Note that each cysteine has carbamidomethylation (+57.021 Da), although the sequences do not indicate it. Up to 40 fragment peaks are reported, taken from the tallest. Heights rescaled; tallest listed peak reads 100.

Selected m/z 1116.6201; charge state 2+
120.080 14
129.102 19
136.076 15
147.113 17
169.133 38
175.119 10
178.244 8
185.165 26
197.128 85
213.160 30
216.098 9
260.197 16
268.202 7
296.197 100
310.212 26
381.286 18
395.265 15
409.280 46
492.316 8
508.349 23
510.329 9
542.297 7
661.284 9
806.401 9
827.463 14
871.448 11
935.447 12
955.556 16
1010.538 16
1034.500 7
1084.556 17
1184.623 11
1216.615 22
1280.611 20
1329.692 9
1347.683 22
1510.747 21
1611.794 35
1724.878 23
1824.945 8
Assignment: VLPVVITYYNDKSFSFVIK
Conf.: almost certain
Molecular formula: C109H166N22O28
Calculated monoisotopic mass: 2231.2242 Da
Mass error: +0.7 ppm
Intensity explained: 80%
From protein: Large ribosomal subunit protein uL11 (rplK, A0A0H5B2V0)
Residues: 53-71
Protein's organism: Prevotella intermedia
Neutral mass: 2231.226 Da
Order not shown by the fragments: V1-L2, N10-D11, S13-V17
Identified fragments: 120.080 -> imm F, 129.102 -> y1-H2O, 136.076 -> imm Y, 147.113 -> y1, 169.133 -> PV-CO internal, 185.165 -> a2, 197.128 -> PV internal, 213.160 -> b2, 260.197 -> y2, 296.197 -> PVV internal, 310.212 -> b3, 381.286 -> a4, 409.280 -> b4, 508.349 -> b5, 510.329 -> PVVIT internal, 806.401 -> y13++, 827.463 -> y7, 955.556 -> y8, 1010.538 -> y17++, 1184.623 -> y10, 1329.692 -> y11-H2O, 1347.683 -> y11, 1510.747 -> y12, 1611.794 -> y13, 1724.878 -> y14

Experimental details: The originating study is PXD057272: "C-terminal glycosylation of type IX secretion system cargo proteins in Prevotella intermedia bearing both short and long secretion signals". Organism: Prevotella intermedia ATCC 25611 = DSM 20706. Sample details: strain: ATCC 25611; medium: brain-heart infusion and tryptic soy broth with hemin, vitamin K and cysteine; time: 24 h growth. The sample was digested using trypsin. The data come from Orbitrap Fusion Lumos.